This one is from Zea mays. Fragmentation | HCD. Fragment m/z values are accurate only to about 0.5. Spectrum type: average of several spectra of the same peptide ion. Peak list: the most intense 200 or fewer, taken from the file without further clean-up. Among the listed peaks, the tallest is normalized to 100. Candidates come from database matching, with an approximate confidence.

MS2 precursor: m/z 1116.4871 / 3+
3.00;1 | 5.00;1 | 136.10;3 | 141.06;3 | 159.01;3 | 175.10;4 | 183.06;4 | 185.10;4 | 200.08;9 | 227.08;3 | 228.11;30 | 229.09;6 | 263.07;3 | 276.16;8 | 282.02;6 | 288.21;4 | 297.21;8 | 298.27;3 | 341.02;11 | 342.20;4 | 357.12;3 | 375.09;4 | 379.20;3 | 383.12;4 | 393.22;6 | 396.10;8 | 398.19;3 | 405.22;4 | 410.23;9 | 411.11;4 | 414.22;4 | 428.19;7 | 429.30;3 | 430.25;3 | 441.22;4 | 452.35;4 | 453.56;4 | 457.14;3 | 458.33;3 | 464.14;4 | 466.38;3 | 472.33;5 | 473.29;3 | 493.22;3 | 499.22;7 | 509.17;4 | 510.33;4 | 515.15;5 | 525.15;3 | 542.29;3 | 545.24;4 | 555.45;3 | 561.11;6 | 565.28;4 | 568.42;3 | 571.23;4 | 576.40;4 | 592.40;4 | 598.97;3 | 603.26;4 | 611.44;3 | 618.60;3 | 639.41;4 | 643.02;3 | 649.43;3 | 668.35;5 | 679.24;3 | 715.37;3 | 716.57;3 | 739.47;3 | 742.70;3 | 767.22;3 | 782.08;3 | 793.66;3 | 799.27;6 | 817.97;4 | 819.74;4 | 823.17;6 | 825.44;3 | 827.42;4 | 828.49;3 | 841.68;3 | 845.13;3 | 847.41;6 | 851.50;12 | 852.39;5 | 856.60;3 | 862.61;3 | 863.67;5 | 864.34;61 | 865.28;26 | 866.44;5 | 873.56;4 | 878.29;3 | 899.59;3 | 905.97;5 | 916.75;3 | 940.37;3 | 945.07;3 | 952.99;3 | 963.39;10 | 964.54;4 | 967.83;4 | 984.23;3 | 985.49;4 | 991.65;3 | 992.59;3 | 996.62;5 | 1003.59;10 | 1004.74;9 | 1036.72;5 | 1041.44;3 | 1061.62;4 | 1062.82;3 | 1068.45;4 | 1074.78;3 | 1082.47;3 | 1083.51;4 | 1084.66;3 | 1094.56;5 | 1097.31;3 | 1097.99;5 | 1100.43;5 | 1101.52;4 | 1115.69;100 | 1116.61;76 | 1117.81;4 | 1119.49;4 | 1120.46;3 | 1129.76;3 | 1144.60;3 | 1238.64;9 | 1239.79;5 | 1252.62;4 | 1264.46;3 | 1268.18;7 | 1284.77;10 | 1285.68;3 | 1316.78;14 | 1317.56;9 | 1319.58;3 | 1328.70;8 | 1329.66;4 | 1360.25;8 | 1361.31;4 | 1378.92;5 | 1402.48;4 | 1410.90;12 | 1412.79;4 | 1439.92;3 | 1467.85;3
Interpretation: LNLSVTSPYNADFDGDEM[Oxidation]NM[Oxidation]HVPQ[Deamidated]SFETR
Probability: 65%
Alternatives: LNLSVTSPYNADFDGDEM[Oxidation]N[Deamidated]M[Oxidation]HVPQSFETR (prob. 35%)
Peak annotations under the best match:
ion	m/z
Imm-Y	136.10
y1+	175.10
a2+	200.08
b2+	228.11
y2+	276.16
y3+	405.22
b4-H2O+	410.23
b4+	428.19
a5+	499.22
b7+	715.37
y7-H2O+	847.41
y15++	905.97
y16++	963.39
y17++	1036.72
y9-H2O+	1083.51
y9-H2O+ M+1	1084.66
y18++	1094.56
y22++	1316.78
y23++	1360.25
y24++	1410.90